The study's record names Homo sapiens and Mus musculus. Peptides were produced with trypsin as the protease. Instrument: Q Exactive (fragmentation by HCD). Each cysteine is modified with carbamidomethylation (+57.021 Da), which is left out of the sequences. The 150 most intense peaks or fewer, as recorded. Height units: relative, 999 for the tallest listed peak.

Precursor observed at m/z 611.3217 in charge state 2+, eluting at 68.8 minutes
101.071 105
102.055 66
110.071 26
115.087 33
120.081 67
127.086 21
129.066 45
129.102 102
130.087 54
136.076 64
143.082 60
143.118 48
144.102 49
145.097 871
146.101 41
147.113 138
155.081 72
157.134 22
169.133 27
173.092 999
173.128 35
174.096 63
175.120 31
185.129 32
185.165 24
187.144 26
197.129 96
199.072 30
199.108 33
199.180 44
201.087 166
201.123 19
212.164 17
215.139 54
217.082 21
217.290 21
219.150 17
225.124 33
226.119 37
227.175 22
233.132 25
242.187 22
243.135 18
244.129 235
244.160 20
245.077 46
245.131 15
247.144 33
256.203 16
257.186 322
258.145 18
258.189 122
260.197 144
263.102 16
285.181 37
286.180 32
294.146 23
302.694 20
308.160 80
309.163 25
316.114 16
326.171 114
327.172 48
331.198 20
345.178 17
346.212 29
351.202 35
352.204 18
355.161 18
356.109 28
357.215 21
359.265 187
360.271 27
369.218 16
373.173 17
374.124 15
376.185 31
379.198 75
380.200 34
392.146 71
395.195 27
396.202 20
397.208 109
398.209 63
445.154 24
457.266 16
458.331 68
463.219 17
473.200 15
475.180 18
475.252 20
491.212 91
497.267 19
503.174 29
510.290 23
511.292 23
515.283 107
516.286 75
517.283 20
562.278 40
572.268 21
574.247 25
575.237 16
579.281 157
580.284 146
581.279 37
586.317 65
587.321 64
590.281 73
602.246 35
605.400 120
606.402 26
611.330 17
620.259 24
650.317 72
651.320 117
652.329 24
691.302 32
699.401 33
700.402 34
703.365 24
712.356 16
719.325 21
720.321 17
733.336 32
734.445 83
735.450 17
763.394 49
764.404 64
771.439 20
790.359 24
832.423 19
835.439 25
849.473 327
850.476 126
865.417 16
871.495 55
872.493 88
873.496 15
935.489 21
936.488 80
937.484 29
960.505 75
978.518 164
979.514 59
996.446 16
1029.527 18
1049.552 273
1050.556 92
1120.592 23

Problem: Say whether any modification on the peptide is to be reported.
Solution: Yes, the peptide is modified: deamidation on N5.

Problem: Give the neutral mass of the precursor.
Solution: Multiplying (m/z − 1.00728) by 2 gives a neutral mass of 1220.629 Da.

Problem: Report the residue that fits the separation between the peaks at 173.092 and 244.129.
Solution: The distance between the peaks is 71.037, which fits the residue mass of alanine (A), 71.037.

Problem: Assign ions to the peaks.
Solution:
imm E	102.06
internal AA-CO	115.09
imm F	120.08
y1-H2O	129.10
y1-NH3	130.09
internal AA	143.08
a2	145.10
a2 iso1	146.10
y1	147.11
b2-H2O	155.08
b2	173.09
b2 iso1	174.10
internal AE	201.09
internal EN(deam)-CO	217.08
internal FV-CO	219.15
b3-H2O	226.12
y2-H2O	242.19
b3	244.13
internal EN(deam)	245.08
b3 iso1	245.13
internal FV	247.14
y2	260.20
internal AEN(deam)	316.11
a4	345.18
internal FVV	346.21
b4-H2O	355.16
y3	359.27
y3 iso1	360.27
b4	373.17
internal EFV	376.19
internal N(deam)EF	392.15
internal AEN(deam)E	445.15
y4	458.33
internal EFVV	475.25
internal N(deam)EFV	491.21
y5	605.40
y5 iso1	606.40
y6	734.45
y6 iso1	735.45
y7	849.47
y7 iso1	850.48
y8-H2O	960.51
y8	978.52
y8 iso1	979.51
y9	1049.55
y9 iso1	1050.56
y10	1120.59

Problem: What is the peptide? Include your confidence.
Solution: TAAEN(deam)EFVVLK [99%]

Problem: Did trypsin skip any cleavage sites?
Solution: It has none.

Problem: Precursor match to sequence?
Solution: Theoretical m/z = 611.3217, thus error = 0.0 ppm.

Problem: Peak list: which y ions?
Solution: y1, y2, y3, y4, y5, y6, y7, y8, y9 and y10.